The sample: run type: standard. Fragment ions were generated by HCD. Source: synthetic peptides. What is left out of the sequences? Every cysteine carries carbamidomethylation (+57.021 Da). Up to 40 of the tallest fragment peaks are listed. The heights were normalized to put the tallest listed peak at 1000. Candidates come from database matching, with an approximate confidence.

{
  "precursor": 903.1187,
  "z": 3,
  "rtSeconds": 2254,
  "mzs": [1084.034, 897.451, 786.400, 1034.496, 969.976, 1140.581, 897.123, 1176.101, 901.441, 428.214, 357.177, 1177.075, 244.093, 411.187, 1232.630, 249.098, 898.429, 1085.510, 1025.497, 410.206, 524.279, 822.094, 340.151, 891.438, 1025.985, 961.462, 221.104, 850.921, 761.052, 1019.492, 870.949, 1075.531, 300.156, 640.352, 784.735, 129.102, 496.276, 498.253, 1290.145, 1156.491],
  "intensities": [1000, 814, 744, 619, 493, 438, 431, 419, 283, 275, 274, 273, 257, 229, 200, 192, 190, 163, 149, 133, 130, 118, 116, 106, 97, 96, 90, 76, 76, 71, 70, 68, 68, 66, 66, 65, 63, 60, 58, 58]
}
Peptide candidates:
1) QDLAIVEHTEPRVAESQELSNWR, 99%
Precursor mass error: -0.7 ppm | Intensity explained: 81% | Bond coverage: 11 of 22 | Neutral mass: 2706.334 Da | Order not fixed by the main ion series: P11-E15, S16-R23
Matched peaks: 244.09: b2; 300.16: int(DLA); 340.15: b3-NH3; 357.18: b3; 410.21: b4-H2O; 411.19: b4-NH3; 428.21: b4; 786.40: y13++; 822.09: y21+++; 850.92: y14++; 897.12: p-H2O+++; 897.45: p-NH3+++; 901.44: y15++; 961.46: y16-NH3++; 969.98: y16++; 1019.49: y8; 1025.50: y17-H2O++; 1025.99: y17-NH3++; 1034.50: y17++; 1084.03: y18++; 1140.58: y19++; 1176.10: y20++; 1232.63: y21++; 1290.15: y22++